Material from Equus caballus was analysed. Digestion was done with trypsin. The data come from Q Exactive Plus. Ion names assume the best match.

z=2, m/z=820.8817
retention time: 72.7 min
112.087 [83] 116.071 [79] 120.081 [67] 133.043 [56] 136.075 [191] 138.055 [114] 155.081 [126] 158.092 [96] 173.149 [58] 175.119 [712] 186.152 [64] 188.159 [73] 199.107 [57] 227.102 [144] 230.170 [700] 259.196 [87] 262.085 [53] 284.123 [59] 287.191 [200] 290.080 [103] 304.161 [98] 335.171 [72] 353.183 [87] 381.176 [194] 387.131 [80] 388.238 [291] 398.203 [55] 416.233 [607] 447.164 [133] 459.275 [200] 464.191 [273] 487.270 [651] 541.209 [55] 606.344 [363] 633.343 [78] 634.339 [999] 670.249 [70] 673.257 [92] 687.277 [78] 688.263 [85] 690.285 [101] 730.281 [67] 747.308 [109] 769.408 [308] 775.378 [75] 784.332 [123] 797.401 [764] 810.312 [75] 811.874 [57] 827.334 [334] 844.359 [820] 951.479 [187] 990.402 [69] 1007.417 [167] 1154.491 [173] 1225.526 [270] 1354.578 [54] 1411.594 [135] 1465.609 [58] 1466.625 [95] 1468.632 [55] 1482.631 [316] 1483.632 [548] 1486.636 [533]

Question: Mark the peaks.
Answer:
112.087: Imm-R-NH3
120.081: Imm-F
133.043: Imm-C(cam)
136.075: Imm-Y
155.081: PG internal
158.092: y1-NH3
175.119: y1
199.107: PE-CO internal
227.102: PE internal
230.170: intact tag
259.196: a1
262.085: EC(cam)-CO internal
284.123: GPE internal
287.191: b1
290.080: EC(cam) internal
304.161: y2
381.176: PGPE internal
387.131: PEC(cam) internal
388.238: a2
416.233: b2
447.164: y3-NH3
459.275: a3
464.191: y3
487.270: b3
541.209: PGPEC(cam) internal
606.344: a4
634.339: b4
670.249: PGPEC(cam)E internal
673.257: y5-NH3
690.285: y5
730.281: y6-NH3
747.308: y6
769.408: a5
797.401: b5
811.874: prec-H2O++
827.334: y7-NH3
844.359: y7
951.479: b7
990.402: y8-NH3
1007.417: y8
1154.491: y9
1225.526: y10
1354.578: y11

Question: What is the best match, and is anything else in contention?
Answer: (tmt)-GEAFYPGPEC(cam)ER
Certainty: secure, 99%

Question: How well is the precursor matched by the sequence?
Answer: Using the theoretical m/z of 820.8825, one obtains an error of -0.9 ppm.